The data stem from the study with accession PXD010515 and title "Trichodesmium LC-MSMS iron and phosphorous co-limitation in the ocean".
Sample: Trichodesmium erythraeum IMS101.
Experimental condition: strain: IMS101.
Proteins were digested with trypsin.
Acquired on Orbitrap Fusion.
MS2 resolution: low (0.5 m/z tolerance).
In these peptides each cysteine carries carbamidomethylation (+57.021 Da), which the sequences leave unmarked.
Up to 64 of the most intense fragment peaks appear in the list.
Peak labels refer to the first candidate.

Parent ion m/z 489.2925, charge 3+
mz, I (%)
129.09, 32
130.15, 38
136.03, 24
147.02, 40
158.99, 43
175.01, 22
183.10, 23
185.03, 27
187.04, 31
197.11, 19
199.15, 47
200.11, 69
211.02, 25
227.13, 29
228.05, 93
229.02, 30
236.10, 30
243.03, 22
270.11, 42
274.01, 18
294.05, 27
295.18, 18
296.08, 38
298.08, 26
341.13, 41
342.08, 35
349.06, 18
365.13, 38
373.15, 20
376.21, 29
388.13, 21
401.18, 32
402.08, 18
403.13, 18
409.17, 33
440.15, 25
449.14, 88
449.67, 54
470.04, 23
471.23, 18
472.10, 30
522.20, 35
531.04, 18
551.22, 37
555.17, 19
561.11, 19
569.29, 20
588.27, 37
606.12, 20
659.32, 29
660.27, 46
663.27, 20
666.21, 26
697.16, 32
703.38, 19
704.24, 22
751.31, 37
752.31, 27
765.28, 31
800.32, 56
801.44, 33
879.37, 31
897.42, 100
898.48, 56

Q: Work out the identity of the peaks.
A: 147.02 y(1); 200.11 a(2); 211.02 b(2)-17; 228.05 b(2); 341.13 b(3); 373.15 b(7)-18(2+); 376.21 y(3); 401.18 y(7)(2+); 440.15 b(8)(2+) or y(8)-18(2+); 449.14 y(8)(2+); 551.22 b(5)-18; 569.29 b(5); 588.27 y(5); 660.27 b(12)(2+); 666.21 b(6); 703.38 y(6); 800.32 y(7); 801.44 y(7)+i; 897.42 y(8); 898.48 y(8)+i

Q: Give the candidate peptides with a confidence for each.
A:
1. INLLDPPDVITKK, probability 0.99

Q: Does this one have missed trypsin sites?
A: Uncut after K12; total 1.